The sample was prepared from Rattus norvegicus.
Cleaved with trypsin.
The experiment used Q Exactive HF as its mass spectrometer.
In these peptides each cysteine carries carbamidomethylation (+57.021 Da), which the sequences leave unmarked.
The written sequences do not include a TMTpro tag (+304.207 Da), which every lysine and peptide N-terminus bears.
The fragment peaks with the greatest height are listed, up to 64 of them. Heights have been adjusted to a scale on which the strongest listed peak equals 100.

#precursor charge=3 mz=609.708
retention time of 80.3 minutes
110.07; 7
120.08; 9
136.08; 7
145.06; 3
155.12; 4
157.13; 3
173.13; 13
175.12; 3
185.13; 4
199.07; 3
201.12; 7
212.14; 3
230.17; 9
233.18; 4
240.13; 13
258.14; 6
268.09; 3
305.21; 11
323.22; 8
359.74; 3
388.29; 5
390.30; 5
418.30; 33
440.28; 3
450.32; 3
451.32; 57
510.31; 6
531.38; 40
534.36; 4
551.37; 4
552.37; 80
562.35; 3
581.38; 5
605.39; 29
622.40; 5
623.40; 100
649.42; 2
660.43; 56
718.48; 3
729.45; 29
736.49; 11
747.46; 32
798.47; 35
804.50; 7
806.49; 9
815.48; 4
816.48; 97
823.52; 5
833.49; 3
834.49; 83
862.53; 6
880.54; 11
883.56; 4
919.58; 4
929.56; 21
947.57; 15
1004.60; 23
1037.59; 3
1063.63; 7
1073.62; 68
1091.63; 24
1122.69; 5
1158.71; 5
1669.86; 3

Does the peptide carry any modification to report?
No modifications to list.

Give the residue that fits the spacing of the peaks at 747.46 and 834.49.
For a gap of 87.03, the match is serine (S), with residue mass 87.03.

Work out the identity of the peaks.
{"451.32": "y1", "552.37": "y2", "623.40": "y3", "736.49": "y4", "823.52": "y5", "880.54": "y6", "418.30": "b1", "531.38": "b2", "660.43": "b3", "747.46": "b4", "834.49": "b5", "947.57": "b6", "1004.60": "b7", "1091.63": "b8", "534.36": "y2-H2O", "605.39": "y3-H2O", "718.48": "y4-H2O", "359.74": "y4-H2O 2+", "806.49": "y5-NH3", "862.53": "y6-H2O", "1063.63": "y8-NH3", "729.45": "b4-H2O", "816.48": "b5-H2O", "929.56": "b6-H2O", "1073.62": "b8-H2O", "390.30": "a1", "919.58": "a6", "145.06": "int GS", "157.13": "int IA-CO", "173.13": "int SL-CO", "185.13": "int IA", "201.12": "int SL", "240.13": "int SLG-H2O", "258.14": "int SLG", "305.21": "cleaved tag"}

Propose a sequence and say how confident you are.
LIESSLGSIATK
Certainty: high

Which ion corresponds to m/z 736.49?
The ion y4 accounts for m/z 736.49: the last 4 residues (IATK), charge 1+.